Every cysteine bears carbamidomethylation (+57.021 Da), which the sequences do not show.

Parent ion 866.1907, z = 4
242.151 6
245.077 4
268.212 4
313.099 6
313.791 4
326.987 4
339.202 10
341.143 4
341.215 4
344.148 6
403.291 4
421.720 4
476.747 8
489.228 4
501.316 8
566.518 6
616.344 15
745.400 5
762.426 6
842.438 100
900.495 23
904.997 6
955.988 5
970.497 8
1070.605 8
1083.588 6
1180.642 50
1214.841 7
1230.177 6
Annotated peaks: y4 = 501.316, y5 = 616.344, y7 = 842.438, y7(2+) = 421.720, y8 = 970.497, y9 = 1083.588, y10 = 1180.642, b2 = 242.151, b3 = 341.215, y8-H2O(2+) = 476.747, internal ED = 245.077, internal PLQ = 339.202, internal EDV = 344.148
Rank 1: QIVKPLNPNFCFLQCTSAYPLQPEDVNLR [highly likely]
PTMs: only the fixed ones | Calculated mass: 3460.7272 Da | Mass error: +1.9 ppm | Protein: N-acetylneuraminate-9-phosphate synthase (NANS, Q9NR45)

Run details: Organism: Homo sapiens. Experimental condition: material: cultured colon cancer cells; method: Q Exactive LC-MS/MS. Fragmented by HCD.